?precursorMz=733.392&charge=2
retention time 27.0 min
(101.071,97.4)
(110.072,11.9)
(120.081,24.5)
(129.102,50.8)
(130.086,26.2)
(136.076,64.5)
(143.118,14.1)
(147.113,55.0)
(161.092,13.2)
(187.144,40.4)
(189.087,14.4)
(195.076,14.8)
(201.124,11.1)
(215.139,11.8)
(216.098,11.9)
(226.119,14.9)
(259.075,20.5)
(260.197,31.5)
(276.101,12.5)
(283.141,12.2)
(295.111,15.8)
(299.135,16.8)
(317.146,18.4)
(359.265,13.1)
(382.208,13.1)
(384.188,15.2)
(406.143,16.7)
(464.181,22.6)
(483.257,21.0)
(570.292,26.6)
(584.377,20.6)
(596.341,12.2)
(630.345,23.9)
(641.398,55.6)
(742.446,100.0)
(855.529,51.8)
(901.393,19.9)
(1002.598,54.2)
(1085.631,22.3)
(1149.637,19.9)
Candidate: TSQM[Oxidation]FITGPQVIK 99%
Modified residues: oxidation on M4
Calculated mass: 1464.7647 Da
Explained intensity: 79%
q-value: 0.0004
Protein match: Carboxyl transferase (Cthe_0699, A3DDA5)
Position in protein: 189-201
Precursor neutral mass: 1464.769 Da
Residues the ladder does not order: T1-S2, P9-Q10
Labelled peaks:
- Q immonium, 101.07
- F immonium, 120.08
- y(1)-H2O, 129.10
- y(1)-NH3, 130.09
- y(1), 147.11
- a(2), 161.09
- int IT-CO, 187.14
- b(2), 189.09
- int IT, 215.14
- int SQ, 216.10
- int PQ, 226.12
- y(2), 260.20
- int QM[Oxidation], 276.10
- int GPQ, 283.14
- int M[Oxidation]F, 295.11
- b(3)-H2O, 299.14
- b(3), 317.15
- y(3), 359.27
- int GPQV, 382.21
- int TGPQ, 384.19
- b(4), 464.18
- y(5), 584.38
- y(11)-H2O^2, 630.35
- y(6), 641.40
- y(7), 742.45
- y(8), 855.53
- y(9), 1002.60
- y(10)-CH4SO, 1085.63
- y(10), 1149.64

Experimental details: Recorded for this sample: organism: SEM1b microbial consortium (Ruminiclostridium thermocellum, Coprothermobacter proteolyticus, Methanothermobacter thermautotrophicus and others); material: cells from culture; medium: spruce cellulose medium; time: 38 h. Proteolysis was carried out with trypsin. The measurements used Q Exactive as the mass spectrometer and HCD for fragmentation.